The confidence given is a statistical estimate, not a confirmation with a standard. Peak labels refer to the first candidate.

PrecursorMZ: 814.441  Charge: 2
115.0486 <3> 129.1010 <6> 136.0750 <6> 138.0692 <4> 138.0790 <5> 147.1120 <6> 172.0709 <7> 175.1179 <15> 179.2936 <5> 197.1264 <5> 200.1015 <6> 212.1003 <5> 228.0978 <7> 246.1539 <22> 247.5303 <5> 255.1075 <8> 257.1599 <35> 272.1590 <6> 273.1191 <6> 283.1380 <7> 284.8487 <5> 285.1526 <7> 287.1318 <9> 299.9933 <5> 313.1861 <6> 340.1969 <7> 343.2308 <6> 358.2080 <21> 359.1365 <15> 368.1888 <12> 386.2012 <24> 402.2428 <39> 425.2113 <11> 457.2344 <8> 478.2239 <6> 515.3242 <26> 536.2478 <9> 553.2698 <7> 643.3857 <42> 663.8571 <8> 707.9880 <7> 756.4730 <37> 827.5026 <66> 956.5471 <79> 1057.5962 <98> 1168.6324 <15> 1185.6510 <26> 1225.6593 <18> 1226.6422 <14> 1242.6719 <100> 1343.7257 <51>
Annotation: none made
Plausible peptides: no reliable match
Precursor neutral mass: 1626.867 Da

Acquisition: Peptides were generated by digestion with trypsin. Fragmentation by HCD; spectra measured on Q Exactive.